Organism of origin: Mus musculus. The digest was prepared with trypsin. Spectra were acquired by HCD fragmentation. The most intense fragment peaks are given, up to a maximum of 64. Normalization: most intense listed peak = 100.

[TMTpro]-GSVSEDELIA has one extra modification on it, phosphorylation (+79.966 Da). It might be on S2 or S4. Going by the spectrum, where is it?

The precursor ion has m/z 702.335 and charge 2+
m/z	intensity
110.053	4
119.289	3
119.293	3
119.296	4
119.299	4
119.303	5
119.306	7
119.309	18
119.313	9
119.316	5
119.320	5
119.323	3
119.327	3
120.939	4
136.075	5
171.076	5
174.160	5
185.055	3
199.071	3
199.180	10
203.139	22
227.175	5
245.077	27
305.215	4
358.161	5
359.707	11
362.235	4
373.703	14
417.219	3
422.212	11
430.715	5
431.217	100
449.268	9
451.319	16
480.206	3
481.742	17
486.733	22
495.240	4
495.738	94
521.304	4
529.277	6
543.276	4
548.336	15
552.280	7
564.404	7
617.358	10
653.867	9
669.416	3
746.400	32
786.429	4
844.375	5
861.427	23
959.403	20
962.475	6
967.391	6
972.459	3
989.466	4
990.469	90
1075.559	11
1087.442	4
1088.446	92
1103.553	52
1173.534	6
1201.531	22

[TMTpro]-GSVS[Phospho]EDELIA, with S4 as the site. For b2 at 449.268 and b3 at 548.336, S4 gives a match and placement on S2 gives none.

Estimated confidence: almost certain, 99%
Annotated peaks:
internal-LI-CO	199.180
y2	203.139
internal-LI	227.175
internal-ED	245.077
whole tag	305.215
internal-DEL	358.161
b1	362.235
b2	449.268
b3	548.336
b4-H3PO4	617.358
b5-H3PO4	746.400
b5	844.375
b6-H3PO4	861.427
b6	959.403
b7-H3PO4	990.469
b7	1088.446
b8-H3PO4	1103.553
a8	1173.534
b8	1201.531